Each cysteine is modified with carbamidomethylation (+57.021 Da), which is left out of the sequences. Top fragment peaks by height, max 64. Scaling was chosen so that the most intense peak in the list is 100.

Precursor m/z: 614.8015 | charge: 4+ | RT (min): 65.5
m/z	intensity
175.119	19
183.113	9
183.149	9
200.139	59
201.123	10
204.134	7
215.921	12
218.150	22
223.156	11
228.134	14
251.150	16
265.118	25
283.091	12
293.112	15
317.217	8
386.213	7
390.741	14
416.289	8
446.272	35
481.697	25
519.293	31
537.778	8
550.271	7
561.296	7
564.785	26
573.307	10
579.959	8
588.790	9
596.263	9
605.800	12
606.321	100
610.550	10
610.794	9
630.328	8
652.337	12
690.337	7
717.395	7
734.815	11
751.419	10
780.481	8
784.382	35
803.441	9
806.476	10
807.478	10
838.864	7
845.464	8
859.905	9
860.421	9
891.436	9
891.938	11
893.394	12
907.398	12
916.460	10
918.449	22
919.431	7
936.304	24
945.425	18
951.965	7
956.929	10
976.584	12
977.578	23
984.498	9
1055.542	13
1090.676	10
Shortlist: {"NIDNPAIADIYTEHAHQVVVAK and a calcium ion in place of two protons (+37.947 Da), position not fixed by the fragments": "40%"}
Neutral mass: 2455.177 Da
Ion assignments:
ion	m/z
a2	200.139
y2-NH3	201.123
y2	218.150
b2	228.134
y3	317.217
y7++	390.741
y4	416.289
precursor-NH3++++	610.550
y7	780.481
b15++	838.864
y15++	859.905
b16++	907.398
y16++	916.460
y17++	951.965

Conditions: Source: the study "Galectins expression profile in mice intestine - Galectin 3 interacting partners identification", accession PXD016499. Source organism: Mus musculus. Recorded for this sample: strain: C57BL/6; material: jejunum enterocytes. The proteins underwent trypsin digestion. The fragments were produced by HCD.